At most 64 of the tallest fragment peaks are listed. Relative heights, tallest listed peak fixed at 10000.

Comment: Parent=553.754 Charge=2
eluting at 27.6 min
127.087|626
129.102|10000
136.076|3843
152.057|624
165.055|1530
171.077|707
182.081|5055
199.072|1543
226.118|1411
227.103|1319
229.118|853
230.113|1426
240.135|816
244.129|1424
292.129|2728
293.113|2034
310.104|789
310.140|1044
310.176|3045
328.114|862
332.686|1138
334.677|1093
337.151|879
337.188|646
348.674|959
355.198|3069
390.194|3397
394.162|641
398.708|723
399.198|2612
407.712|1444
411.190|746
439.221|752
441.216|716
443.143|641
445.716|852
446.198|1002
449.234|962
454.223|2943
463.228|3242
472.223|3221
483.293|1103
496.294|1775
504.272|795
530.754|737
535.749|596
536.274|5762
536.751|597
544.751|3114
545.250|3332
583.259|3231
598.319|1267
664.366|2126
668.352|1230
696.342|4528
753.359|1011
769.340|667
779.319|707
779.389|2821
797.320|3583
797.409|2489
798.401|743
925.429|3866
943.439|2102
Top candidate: (-17.03)-QSEDKPEKY
Match probability: 99%
Elemental formula: C48H71N11O19; Calculated monoisotopic mass: 1105.4928 Da; Share of listed intensity explained: 44%; Backbone bonds with an ion: 7 of 8; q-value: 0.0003; Source protein: Aquaporin-9 (AQP9, O43315); Residues: 281-289
Labelled peaks: 182.081 (y1), 310.176 (y2), 439.221 (y3), 536.274 (y4), 664.366 (y5), 332.686 (y5^2), 779.389 (y6), 390.194 (y6^2), 199.072 (b2), 328.114 (b3), 443.143 (b4), 797.320 (b7), 925.429 (b8), 445.716 (y7-H2O^2), 310.104 (b3-H2O), 779.319 (b7-H2O), 171.077 (a2), 769.340 (a7), 544.751 (p-H2O^2), 545.250 (p-NH3^2), 337.188 (int. KPE-H2O), 355.198 (int. KPE), 483.293 (int. KPEK), 136.076 (Y immonium)
Likely co-fragmented peptide: SSDRHLTQY, 2+, precursor 553.76. Ions: 310.140 (y2), 411.190 (y3), 446.198 (b4), 583.259 (b5), 696.342 (b6)

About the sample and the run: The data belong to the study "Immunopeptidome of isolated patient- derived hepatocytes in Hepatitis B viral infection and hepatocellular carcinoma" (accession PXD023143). Organism(s): Homo sapiens. Sample details: extract: HLA-I bound peptides (immunoprecipitation). The analysis was done without digesting the sample with a protease. The measurements used Orbitrap Fusion Lumos as the mass spectrometer and HCD for fragmentation.